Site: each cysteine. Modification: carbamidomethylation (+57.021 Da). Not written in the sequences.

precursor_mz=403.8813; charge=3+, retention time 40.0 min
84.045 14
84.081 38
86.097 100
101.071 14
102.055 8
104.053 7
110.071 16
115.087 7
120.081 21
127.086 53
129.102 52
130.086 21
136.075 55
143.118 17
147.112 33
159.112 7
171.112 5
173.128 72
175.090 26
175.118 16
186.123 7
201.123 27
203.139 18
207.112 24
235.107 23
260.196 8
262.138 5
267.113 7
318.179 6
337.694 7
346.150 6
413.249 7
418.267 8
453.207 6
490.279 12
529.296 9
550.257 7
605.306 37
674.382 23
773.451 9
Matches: {"AMYAVGGGKLN[+0.9840]K": 0.70, "other": 0.30}
Measured neutral mass: 1208.622 Da
Labelled peaks: 84.081: imm(K-NH3) | 86.097: imm(L/I) | 104.053: imm(M) | 129.102: y1-H2O | 130.086: y1-NH3 | 136.075: imm(Y) | 147.112: y1 | 175.090: a2 | 262.138: y2 | 337.694: y7^2 | 674.382: y7 | 773.451: y8

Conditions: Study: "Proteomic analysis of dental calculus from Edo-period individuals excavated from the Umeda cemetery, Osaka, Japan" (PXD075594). Sample details: organism: Homo sapiens; material: dental calculus (archaeological). Digestion was done with trypsin. For these measurements the instrument was Q Exactive Plus and fragmentation was done by HCD.